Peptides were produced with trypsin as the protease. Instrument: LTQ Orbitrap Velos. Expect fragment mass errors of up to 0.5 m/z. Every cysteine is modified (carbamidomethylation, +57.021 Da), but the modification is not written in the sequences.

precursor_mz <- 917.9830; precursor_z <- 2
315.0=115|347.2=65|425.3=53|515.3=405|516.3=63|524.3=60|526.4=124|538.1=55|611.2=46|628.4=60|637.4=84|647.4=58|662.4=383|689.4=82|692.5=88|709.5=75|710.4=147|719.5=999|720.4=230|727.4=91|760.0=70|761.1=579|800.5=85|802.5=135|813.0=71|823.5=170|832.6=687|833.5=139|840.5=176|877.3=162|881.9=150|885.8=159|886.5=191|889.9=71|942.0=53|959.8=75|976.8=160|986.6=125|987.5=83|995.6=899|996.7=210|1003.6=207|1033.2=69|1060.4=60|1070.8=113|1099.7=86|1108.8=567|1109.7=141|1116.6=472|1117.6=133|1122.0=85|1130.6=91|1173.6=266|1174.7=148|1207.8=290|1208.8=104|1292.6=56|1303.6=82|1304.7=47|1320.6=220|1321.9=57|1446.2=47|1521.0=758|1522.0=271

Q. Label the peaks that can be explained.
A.
347.2	y3
515.3	y5
662.4	y6
719.5	y7
832.6	y8
995.6	y9
1108.8	y10
1207.8	y11
1521.0	y14
761.1	y14++
628.4	b6
727.4	b7
840.5	b8
1003.6	b9
1116.6	b10
1173.6	b11
1320.6	b12
611.2	b6-NH3
709.5	b7-H2O
710.4	b7-NH3
823.5	b8-NH3
986.6	b9-NH3
1099.7	b10-NH3
1303.6	b12-NH3
516.3	y5 isotope
720.4	y7 isotope
833.5	y8 isotope
987.5	b9-NH3 isotope
996.7	y9 isotope
1109.7	y10 isotope
1117.6	b10 isotope
1174.7	b11 isotope
1208.8	y11 isotope
1304.7	b12-NH3 isotope
1522.0	y14 isotope

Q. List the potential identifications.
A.
1) NAEPSEVLYIGFPASLK (99%)

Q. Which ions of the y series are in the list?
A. y3, y5, y6, y7, y8, y9, y10, y11 and y14.